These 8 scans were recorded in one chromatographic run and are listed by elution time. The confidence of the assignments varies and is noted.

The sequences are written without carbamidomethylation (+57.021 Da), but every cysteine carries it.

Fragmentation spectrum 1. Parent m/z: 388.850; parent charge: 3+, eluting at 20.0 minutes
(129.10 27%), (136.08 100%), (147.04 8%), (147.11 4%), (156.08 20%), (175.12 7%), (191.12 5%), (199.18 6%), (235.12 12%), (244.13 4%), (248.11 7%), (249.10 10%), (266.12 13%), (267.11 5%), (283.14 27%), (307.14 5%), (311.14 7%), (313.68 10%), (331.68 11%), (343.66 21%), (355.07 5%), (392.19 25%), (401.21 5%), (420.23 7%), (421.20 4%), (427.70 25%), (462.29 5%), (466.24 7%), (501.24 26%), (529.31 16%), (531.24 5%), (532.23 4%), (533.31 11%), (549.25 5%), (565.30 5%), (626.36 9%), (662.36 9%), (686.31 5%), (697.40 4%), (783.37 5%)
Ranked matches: none found

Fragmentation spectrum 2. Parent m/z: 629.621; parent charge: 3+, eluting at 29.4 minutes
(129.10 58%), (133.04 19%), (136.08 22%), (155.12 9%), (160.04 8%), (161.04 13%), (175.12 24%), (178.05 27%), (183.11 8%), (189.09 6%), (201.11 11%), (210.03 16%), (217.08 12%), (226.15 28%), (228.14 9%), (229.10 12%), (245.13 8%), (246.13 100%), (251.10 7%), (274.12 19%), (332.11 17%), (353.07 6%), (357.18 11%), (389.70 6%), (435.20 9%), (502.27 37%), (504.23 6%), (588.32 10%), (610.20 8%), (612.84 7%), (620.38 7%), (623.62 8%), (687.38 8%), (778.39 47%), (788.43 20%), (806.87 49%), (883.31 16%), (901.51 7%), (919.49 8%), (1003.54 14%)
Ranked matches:
1. CISEDYDPKPFVCQK picked at isotope +1 0.80
2. none of these 0.20
Fragment annotation:
(129.10 58%) (y1-H2O), (133.04 19%) (a1), (136.08 22%) (immonium Y), (155.12 9%) (?), (160.04 8%) (?), (161.04 13%) (?), (175.12 24%) (?), (178.05 27%) (?), (183.11 8%) (?), (189.09 6%) (internal SE-CO), (201.11 11%) (?), (210.03 16%) (?), (217.08 12%) (internal SE), (226.15 28%) (internal PK), (228.14 9%) (?), (229.10 12%) (?), (245.13 8%) (internal PF), (246.13 100%) (a2), (251.10 7%) (?), (274.12 19%) (b2), (332.11 17%) (internal SED), (353.07 6%) (?), (357.18 11%) (?), (389.70 6%) (y6²⁺), (435.20 9%) (y3), (502.27 37%) (y8²⁺), (504.23 6%) (internal PFVC), (588.32 10%) (?), (610.20 8%) (?), (612.84 7%) (?), (620.38 7%) (?), (623.62 8%) (?), (687.38 8%) (?), (778.39 47%) (y6), (788.43 20%) (?), (806.87 49%) (y13²⁺), (883.31 16%) (b7), (901.51 7%) (?), (919.49 8%) (?), (1003.54 14%) (y8)

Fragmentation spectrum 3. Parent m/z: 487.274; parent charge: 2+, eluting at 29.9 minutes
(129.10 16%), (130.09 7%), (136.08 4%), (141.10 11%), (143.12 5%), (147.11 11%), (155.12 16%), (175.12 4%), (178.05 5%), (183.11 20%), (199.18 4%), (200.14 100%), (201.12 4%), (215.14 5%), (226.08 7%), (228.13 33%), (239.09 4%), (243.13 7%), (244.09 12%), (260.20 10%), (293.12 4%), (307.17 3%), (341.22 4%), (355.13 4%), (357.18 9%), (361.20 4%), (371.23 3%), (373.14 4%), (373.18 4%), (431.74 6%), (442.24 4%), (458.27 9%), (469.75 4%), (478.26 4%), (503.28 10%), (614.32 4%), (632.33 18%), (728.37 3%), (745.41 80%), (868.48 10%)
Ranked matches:
1. NILENELK picked at isotope +1 0.99
Fragment annotation:
(129.10 16%) (y1-H2O), (130.09 7%) (y1-NH3), (136.08 4%) (?), (141.10 11%) (?), (143.12 5%) (?), (147.11 11%) (y1), (155.12 16%) (?), (175.12 4%) (?), (178.05 5%) (?), (183.11 20%) (?), (199.18 4%) (?), (200.14 100%) (a2), (201.12 4%) (?), (215.14 5%) (internal LE-CO), (226.08 7%) (internal EN-H2O), (228.13 33%) (b2), (239.09 4%) (?), (243.13 7%) (internal LE), (244.09 12%) (internal EN), (260.20 10%) (y2), (293.12 4%) (?), (307.17 3%) (?), (341.22 4%) (b3), (355.13 4%) (?), (357.18 9%) (internal LEN), (361.20 4%) (?), (371.23 3%) (y3-H2O), (373.14 4%) (?), (373.18 4%) (?), (431.74 6%) (?), (442.24 4%) (?), (458.27 9%) (?), (469.75 4%) (?), (478.26 4%) (precursor-NH3²⁺), (503.28 10%) (y4), (614.32 4%) (y5-H2O), (632.33 18%) (y5), (728.37 3%) (?), (745.41 80%) (y6), (868.48 10%) (?)

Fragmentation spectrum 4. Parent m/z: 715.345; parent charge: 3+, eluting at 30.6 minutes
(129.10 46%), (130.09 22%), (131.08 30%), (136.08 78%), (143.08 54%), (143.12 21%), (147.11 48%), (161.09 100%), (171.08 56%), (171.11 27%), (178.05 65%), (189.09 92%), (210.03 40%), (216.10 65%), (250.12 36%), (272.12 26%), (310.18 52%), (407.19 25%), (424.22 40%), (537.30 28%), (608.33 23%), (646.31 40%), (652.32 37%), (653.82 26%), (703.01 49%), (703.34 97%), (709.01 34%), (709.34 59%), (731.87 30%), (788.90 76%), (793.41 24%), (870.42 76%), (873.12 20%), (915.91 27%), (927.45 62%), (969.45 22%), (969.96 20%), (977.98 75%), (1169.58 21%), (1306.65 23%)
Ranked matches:
1. TSTNYNGVHTQFNAALNYK picked at isotope +1 0.99
Fragment annotation:
(129.10 46%) (y1-H2O), (130.09 22%) (y1-NH3), (131.08 30%) (?), (136.08 78%) (immonium Y), (143.08 54%) (internal AA), (143.12 21%) (?), (147.11 48%) (y1), (161.09 100%) (a2), (171.08 56%) (b2-H2O), (171.11 27%) (?), (178.05 65%) (?), (189.09 92%) (b2), (210.03 40%) (?), (216.10 65%) (internal TN), (250.12 36%) (?), (272.12 26%) (b3-H2O), (310.18 52%) (y2), (407.19 25%) (y3-NH3), (424.22 40%) (y3), (537.30 28%) (y4), (608.33 23%) (y5), (646.31 40%) (?), (652.32 37%) (?), (653.82 26%) (y11²⁺), (703.01 49%) (?), (703.34 97%) (?), (709.01 34%) (precursor-H2O³⁺), (709.34 59%) (precursor-NH3³⁺), (731.87 30%) (y13²⁺), (788.90 76%) (y14²⁺), (793.41 24%) (y7), (870.42 76%) (y15²⁺), (873.12 20%) (?), (915.91 27%) (?), (927.45 62%) (y16²⁺), (969.45 22%) (y17-NH3²⁺), (969.96 20%) (?), (977.98 75%) (y17²⁺), (1169.58 21%) (y10), (1306.65 23%) (y11)

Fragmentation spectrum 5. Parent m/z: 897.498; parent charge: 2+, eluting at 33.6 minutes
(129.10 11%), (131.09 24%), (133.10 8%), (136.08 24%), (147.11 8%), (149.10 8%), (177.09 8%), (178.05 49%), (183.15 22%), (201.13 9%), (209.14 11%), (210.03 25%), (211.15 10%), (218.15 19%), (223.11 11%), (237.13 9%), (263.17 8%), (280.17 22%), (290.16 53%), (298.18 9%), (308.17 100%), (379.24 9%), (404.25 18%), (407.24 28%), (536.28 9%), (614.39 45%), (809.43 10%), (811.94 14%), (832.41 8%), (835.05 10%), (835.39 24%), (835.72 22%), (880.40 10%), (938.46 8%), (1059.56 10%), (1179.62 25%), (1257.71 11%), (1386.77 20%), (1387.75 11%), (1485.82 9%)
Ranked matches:
1. GIHVETTAELQPLSVAK picked at isotope +1 0.99
Fragment annotation:
(129.10 11%) (y1-H2O), (131.09 24%) (?), (133.10 8%) (?), (136.08 24%) (?), (147.11 8%) (y1), (149.10 8%) (?), (177.09 8%) (?), (178.05 49%) (?), (183.15 22%) (?), (201.13 9%) (y2-NH3), (209.14 11%) (internal HV-CO), (210.03 25%) (?), (211.15 10%) (?), (218.15 19%) (y2), (223.11 11%) (?), (237.13 9%) (internal HV), (263.17 8%) (?), (280.17 22%) (internal PLS-H2O), (290.16 53%) (b3-H2O), (298.18 9%) (internal PLS), (308.17 100%) (b3), (379.24 9%) (?), (404.25 18%) (y4), (407.24 28%) (b4), (536.28 9%) (b5), (614.39 45%) (y6), (809.43 10%) (?), (811.94 14%) (y15²⁺), (832.41 8%) (?), (835.05 10%) (?), (835.39 24%) (?), (835.72 22%) (?), (880.40 10%) (?), (938.46 8%) (b9), (1059.56 10%) (?), (1179.62 25%) (b11), (1257.71 11%) (y12), (1386.77 20%) (y13), (1387.75 11%) (?), (1485.82 9%) (y14)

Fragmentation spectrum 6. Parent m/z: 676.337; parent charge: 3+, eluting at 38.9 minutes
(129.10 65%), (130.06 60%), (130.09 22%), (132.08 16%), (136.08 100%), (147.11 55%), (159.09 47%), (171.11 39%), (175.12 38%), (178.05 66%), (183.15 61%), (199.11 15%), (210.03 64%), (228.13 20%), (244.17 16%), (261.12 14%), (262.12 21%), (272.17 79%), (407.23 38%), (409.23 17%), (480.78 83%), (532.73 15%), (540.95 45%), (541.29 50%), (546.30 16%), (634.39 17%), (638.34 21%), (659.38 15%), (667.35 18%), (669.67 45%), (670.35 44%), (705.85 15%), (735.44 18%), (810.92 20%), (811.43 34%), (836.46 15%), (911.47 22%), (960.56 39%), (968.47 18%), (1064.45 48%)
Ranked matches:
1. FNLRDECEPQTFGLGIK picked at isotope +3 0.90
Fragment annotation:
(129.10 65%) (y1-H2O), (130.06 60%) (?), (130.09 22%) (y1-NH3), (132.08 16%) (?), (136.08 100%) (?), (147.11 55%) (y1), (159.09 47%) (?), (171.11 39%) (?), (175.12 38%) (?), (178.05 66%) (?), (183.15 61%) (?), (199.11 15%) (?), (210.03 64%) (?), (228.13 20%) (internal GLG), (244.17 16%) (y5²⁺), (261.12 14%) (?), (262.12 21%) (b2), (272.17 79%) (?), (407.23 38%) (?), (409.23 17%) (?), (480.78 83%) (y9²⁺), (532.73 15%) (b8²⁺), (540.95 45%) (?), (541.29 50%) (?), (546.30 16%) (?), (634.39 17%) (y6), (638.34 21%) (?), (659.38 15%) (?), (667.35 18%) (?), (669.67 45%) (?), (670.35 44%) (?), (705.85 15%) (?), (735.44 18%) (y7), (810.92 20%) (?), (811.43 34%) (?), (836.46 15%) (?), (911.47 22%) (?), (960.56 39%) (y9), (968.47 18%) (?), (1064.45 48%) (b8)

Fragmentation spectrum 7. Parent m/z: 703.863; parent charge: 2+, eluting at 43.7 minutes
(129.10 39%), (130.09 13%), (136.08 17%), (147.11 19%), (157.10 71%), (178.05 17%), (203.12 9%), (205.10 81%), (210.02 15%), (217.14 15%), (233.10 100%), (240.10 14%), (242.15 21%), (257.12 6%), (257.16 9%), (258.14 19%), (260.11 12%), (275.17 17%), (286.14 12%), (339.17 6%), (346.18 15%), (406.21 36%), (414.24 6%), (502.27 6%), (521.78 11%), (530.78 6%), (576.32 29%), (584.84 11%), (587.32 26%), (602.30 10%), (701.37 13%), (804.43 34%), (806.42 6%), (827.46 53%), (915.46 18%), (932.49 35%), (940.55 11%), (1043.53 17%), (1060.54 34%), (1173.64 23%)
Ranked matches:
1. TMIQQVEGLMQK picked at isotope +1 0.99
Fragment annotation:
(129.10 39%) (y1-H2O), (130.09 13%) (y1-NH3), (136.08 17%) (?), (147.11 19%) (y1), (157.10 71%) (?), (178.05 17%) (?), (203.12 9%) (?), (205.10 81%) (a2), (210.02 15%) (?), (217.14 15%) (?), (233.10 100%) (b2), (240.10 14%) (?), (242.15 21%) (internal IQ), (257.12 6%) (internal QQ), (257.16 9%) (y2-H2O), (258.14 19%) (y2-NH3), (260.11 12%) (internal MQ), (275.17 17%) (y2), (286.14 12%) (internal VEG), (339.17 6%) (?), (346.18 15%) (b3), (406.21 36%) (y3), (414.24 6%) (?), (502.27 6%) (y4-NH3), (521.78 11%) (y9-H2O²⁺), (530.78 6%) (y9²⁺), (576.32 29%) (y5), (584.84 11%) (?), (587.32 26%) (y10²⁺), (602.30 10%) (b5), (701.37 13%) (b6), (804.43 34%) (y7), (806.42 6%) (?), (827.46 53%) (?), (915.46 18%) (y8-NH3), (932.49 35%) (y8), (940.55 11%) (?), (1043.53 17%) (y9-NH3), (1060.54 34%) (y9), (1173.64 23%) (y10)

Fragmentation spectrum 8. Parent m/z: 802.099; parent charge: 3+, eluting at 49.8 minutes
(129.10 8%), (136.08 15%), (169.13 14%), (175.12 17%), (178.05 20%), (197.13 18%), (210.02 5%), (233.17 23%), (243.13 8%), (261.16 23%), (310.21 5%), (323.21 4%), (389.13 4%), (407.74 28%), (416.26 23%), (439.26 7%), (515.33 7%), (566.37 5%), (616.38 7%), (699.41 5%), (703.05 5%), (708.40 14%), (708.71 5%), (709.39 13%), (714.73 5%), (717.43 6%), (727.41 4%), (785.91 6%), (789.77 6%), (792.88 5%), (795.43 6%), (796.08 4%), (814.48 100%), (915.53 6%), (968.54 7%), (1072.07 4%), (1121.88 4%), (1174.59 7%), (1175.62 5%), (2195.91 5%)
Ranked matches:
1. IFPVIESSIIEGDSTPTTVGAIR picked at isotope +2 0.90
Fragment annotation:
(129.10 8%) (?), (136.08 15%) (?), (169.13 14%) (internal PV-CO), (175.12 17%) (y1), (178.05 20%) (?), (197.13 18%) (internal PV), (210.02 5%) (?), (233.17 23%) (a2), (243.13 8%) (internal IE), (261.16 23%) (b2), (310.21 5%) (internal PVI), (323.21 4%) (?), (389.13 4%) (internal EGDS), (407.74 28%) (y8²⁺), (416.26 23%) (y4), (439.26 7%) (internal PVIE), (515.33 7%) (y5), (566.37 5%) (?), (616.38 7%) (y6), (699.41 5%) (b6), (703.05 5%) (?), (708.40 14%) (?), (708.71 5%) (?), (709.39 13%) (?), (714.73 5%) (?), (717.43 6%) (y7), (727.41 4%) (?), (785.91 6%) (?), (789.77 6%) (?), (792.88 5%) (?), (795.43 6%) (precursor-H2O³⁺), (796.08 4%) (?), (814.48 100%) (y8), (915.53 6%) (y9), (968.54 7%) (b9-H2O), (1072.07 4%) (?), (1121.88 4%) (?), (1174.59 7%) (y12), (1175.62 5%) (?), (2195.91 5%) (?)

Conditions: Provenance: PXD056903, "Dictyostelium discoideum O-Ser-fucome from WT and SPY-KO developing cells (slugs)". The sample was sourced from Dictyostelium discoideum. Experimental condition: strain: AX3; genotype: wild type; treatment: immunoprecipitation with anti-O-Ser-fucose antibody; extract: anti-FOS immunoprecipitate. Proteolytic enzyme: trypsin. Fragmentation was carried out by HCD, with Q Exactive Plus as the instrument.